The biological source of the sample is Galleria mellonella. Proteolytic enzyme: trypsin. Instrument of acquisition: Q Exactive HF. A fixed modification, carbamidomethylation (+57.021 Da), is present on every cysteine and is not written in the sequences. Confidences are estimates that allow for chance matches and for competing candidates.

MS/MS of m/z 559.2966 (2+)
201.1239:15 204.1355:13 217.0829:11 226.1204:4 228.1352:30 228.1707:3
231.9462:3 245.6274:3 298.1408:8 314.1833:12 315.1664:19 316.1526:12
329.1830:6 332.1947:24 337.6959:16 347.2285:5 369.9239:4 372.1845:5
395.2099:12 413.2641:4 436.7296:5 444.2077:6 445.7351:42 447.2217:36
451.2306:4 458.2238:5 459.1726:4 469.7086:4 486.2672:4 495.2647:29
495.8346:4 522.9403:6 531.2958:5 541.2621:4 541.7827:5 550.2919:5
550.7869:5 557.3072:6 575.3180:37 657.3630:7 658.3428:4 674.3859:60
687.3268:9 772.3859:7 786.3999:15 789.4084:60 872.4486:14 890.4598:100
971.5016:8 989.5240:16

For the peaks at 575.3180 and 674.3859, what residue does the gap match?
The match is valine (V): gap 99.0679, residue mass 99.0684.

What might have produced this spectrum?
GAVTDVKDQGK
Match confidence: 99%

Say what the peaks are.
204.1355: y2 | 332.1947: y3 | 447.2217: y4 | 575.3180: y5 | 674.3859: y6 | 337.6959: y6(2+) | 789.4084: y7 | 395.2099: y7(2+) | 890.4598: y8 | 445.7351: y8(2+) | 989.5240: y9 | 495.2647: y9(2+) | 228.1352: b3 | 329.1830: b4 | 444.2077: b5 | 786.3999: b8 | 314.1833: y3-H2O | 315.1664: y3-NH3 | 557.3072: y5-H2O | 657.3630: y6-NH3 | 772.3859: y7-NH3 | 872.4486: y8-H2O | 436.7296: y8-H2O(2+) | 486.2672: y9-H2O(2+) | 550.2919: prec-H2O(2+) | 550.7869: prec-NH3(2+) | 201.1239: int. VT | 217.0829: int. TD | 228.1707: int. VK | 298.1408: int. VTD-H2O | 316.1526: int. VTD | 458.2238: int. DVKD

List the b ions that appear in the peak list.
b3, b4, b5 and b8.

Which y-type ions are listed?
y2, y3, y4, y5, y6, y7, y8 and y9.

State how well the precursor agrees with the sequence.
A theoretical m/z of 559.2960 puts the error at +1.0 ppm.